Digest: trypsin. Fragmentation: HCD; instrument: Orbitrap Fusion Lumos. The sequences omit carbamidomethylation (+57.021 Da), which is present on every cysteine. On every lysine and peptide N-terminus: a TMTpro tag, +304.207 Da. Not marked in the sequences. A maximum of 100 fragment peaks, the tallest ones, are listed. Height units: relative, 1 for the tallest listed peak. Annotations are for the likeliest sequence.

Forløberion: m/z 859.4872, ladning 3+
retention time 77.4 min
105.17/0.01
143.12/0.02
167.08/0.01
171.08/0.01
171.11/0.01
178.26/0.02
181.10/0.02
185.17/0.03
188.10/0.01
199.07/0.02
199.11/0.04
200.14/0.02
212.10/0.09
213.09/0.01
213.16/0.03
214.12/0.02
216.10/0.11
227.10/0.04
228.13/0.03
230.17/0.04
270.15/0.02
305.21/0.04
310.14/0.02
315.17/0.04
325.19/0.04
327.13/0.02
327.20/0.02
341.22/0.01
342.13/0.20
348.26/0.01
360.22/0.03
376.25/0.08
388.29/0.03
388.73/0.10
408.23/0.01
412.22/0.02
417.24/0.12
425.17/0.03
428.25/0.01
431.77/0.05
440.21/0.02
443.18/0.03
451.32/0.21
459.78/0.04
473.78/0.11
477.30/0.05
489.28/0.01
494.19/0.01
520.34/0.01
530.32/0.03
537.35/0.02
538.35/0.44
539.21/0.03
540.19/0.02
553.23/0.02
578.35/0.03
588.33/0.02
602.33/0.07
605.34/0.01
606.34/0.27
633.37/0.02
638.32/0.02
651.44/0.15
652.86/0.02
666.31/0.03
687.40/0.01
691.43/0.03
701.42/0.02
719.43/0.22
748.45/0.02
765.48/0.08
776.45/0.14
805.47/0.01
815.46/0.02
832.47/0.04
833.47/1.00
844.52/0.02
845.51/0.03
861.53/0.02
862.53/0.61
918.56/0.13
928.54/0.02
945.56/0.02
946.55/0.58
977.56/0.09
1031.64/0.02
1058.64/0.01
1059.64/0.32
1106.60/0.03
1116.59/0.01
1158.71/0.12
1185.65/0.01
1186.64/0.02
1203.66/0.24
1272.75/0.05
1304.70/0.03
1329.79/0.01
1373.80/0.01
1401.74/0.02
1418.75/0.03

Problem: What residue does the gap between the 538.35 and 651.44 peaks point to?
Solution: The spacing comes out at 113.09. That corresponds to leucine or isoleucine (L/I), residue mass 113.08.

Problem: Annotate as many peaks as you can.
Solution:
- 451.32: y1
- 538.35: y2
- 651.44: y3
- 765.48: y4
- 862.53: y5
- 431.77: y5(2+)
- 977.56: y6
- 489.28: y6(2+)
- 1106.60: y7
- 1203.66: y8
- 602.33: y8(2+)
- 1304.70: y9
- 652.86: y9(2+)
- 1418.75: y10
- 376.25: b1
- 477.30: b2
- 606.34: b3
- 719.43: b4
- 776.45: b5
- 833.47: b6
- 946.55: b7
- 1059.64: b8
- 1158.71: b9
- 1272.75: b10
- 1373.80: b11
- 520.34: y2-H2O
- 748.45: y4-NH3
- 844.52: y5-H2O
- 845.51: y5-NH3
- 1185.65: y8-H2O
- 1186.64: y8-NH3
- 588.33: b3-H2O
- 701.42: b4-H2O
- 815.46: b6-H2O
- 928.54: b7-H2O
- 348.26: a1
- 578.35: a3
- 691.43: a4
- 805.47: a6
- 918.56: a7
- 1031.64: a8
- 143.12: internal-IG-CO
- 171.11: internal-IG
- 181.10: internal-TP-H2O
- 185.17: internal-LV-CO
- 188.10: internal-NT-CO
- 199.11: internal-TP
- 200.14: internal-NL-CO
- 212.10: internal-PN
- 213.09: internal-DP
- 213.16: internal-LV
- 214.12: internal-VN
- 216.10: internal-NT
- 227.10: internal-PE
- 228.13: internal-NL
- 315.17: internal-VNT
- 325.19: internal-PNL
- 327.13: internal-DPN
- 327.20: internal-LVN
- 341.22: internal-IGGI
- 342.13: internal-PED
- 412.22: internal-VNTP
- 428.25: internal-LVNT
- 440.21: internal-DPNL
- 443.18: internal-TPED
- 553.23: internal-PEDPN
- 666.31: internal-PEDPNL
- 305.21: whole tag

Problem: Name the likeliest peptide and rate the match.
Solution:
- ATEIGGILVNTPEDPNLSK (very high, 99%)

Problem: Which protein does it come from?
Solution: Bifunctional epoxide hydrolase 2 (Ephx2, P34914), residues 421 to 439.